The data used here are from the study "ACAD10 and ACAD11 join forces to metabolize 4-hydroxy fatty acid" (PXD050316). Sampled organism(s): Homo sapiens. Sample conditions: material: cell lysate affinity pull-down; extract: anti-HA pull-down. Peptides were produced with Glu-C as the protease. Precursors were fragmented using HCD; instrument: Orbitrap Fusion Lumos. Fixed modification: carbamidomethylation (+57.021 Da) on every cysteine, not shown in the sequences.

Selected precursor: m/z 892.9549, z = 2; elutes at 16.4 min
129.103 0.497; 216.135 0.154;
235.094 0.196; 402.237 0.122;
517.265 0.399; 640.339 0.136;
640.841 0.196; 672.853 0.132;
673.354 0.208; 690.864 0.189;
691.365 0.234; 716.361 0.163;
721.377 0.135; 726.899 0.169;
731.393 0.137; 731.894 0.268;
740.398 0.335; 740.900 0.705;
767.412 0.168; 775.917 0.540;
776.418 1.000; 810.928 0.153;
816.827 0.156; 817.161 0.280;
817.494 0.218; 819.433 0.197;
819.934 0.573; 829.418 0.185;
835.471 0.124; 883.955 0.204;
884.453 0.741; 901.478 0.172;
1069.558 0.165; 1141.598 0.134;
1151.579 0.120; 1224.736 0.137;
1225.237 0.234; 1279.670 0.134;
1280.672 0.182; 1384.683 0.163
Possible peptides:
- KSSVDQAGKYSKTVASE | secure, 99%
Elemental formula: C75H125N21O29; Calculated monoisotopic mass: 1783.8952 Da; Matched intensity: 49%; Bonds covered: 12 of 16; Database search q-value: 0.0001; Source protein: U3 small nucleolar ribonucleoprotein protein MPP10 (MPHOSPH10, O00566); Organism: Homo sapiens; Order not fixed by the main ion series: K1-S2, S3-V4, Q6-A7, G8-K9
Peak assignments: 235.09 (y2), 721.38 (y7), 1069.56 (y10), 216.14 (b2), 402.24 (b4), 517.27 (b5), 716.36 (b7), 901.48 (b9), 1151.58 (b11), 1279.67 (b12), 640.34 (b12(2+)), 690.86 (b13(2+)), 740.40 (b14(2+)), 775.92 (b15(2+)), 819.43 (b16(2+)), 731.39 (b14-H2O(2+)), 883.96 (precursor-H2O(2+)), 640.84 (b12(2+)+i), 691.37 (b13(2+)+i), 776.42 (b15(2+)+i), 1280.67 (b12+i)